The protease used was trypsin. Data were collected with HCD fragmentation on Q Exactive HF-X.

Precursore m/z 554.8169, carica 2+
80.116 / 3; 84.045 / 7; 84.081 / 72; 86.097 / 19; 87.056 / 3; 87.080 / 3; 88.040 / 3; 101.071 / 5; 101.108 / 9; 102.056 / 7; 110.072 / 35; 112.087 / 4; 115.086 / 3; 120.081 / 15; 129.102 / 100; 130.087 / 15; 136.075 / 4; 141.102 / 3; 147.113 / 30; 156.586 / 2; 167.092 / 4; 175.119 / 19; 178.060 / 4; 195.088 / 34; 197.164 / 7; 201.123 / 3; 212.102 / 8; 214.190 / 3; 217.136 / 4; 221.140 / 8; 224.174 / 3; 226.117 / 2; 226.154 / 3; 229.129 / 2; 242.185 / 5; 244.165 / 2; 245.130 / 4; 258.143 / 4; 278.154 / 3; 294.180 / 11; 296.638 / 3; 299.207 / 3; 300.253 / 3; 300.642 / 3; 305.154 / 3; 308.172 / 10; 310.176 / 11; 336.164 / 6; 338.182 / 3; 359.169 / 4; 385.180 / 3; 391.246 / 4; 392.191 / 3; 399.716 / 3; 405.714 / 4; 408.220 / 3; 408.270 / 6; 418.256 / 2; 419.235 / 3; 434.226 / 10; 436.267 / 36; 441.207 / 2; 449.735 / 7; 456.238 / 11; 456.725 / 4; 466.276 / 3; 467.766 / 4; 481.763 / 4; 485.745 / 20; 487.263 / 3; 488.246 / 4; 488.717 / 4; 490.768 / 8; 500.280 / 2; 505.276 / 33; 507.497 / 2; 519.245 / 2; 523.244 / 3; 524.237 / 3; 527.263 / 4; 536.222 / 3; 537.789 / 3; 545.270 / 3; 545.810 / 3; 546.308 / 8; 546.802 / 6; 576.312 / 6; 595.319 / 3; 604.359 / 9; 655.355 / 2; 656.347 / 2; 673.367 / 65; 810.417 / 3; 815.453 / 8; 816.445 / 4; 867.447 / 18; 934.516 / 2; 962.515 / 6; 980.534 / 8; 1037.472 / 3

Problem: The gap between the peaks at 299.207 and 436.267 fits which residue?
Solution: The observed gap, 137.060, agrees with the residue mass of histidine (H), 137.059.

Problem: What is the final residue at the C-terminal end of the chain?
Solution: It is lysine (K).

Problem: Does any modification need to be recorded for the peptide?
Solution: No.

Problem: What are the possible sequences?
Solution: KIGHPAPNFK, 0.99

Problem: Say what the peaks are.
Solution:
147.11 → y1+
294.18 → y2+
408.22 → y3+
505.28 → y4+
576.31 → y5+
673.37 → y6+
810.42 → y7+
405.71 → y7++
867.45 → y8+
434.23 → y8++
980.53 → y9+
490.77 → y9++
242.19 → b2+
299.21 → b3+
436.27 → b4+
604.36 → b6+
815.45 → b8+
962.52 → b9+
481.76 → b9++
129.10 → y1-H2O+
130.09 → y1-NH3+
487.26 → y4-H2O+
488.25 → y4-NH3+
656.35 → y6-NH3+
224.17 → b2-H2O+
418.26 → b4-H2O+
419.24 → b4-NH3+
399.72 → b8-NH3++
101.11 → a1+
214.19 → a2+
408.27 → a4+
545.81 → prec-H2O++
546.31 → prec-NH3++
167.09 → internal GH-CO
195.09 → internal GH
212.10 → internal PN
308.17 → internal IGH
359.17 → internal PNF
527.26 → internal PAPNF
84.08 → imm. K-NH3
86.10 → imm. L/I
87.06 → imm. N
110.07 → imm. H
120.08 → imm. F

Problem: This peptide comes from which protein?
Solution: Peroxiredoxin-1 (PRDX1, Q06830), residues 7 to 16.

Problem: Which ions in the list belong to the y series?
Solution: y1, y2, y3, y4, y5, y6, y7, y8 and y9.

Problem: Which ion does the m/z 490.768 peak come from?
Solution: The signal at m/z 490.768 corresponds to y9++, namely the last 9 residues (IGHPAPNFK), charge 2+.

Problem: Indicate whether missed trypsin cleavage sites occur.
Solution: Number missed: 1, directly after K1.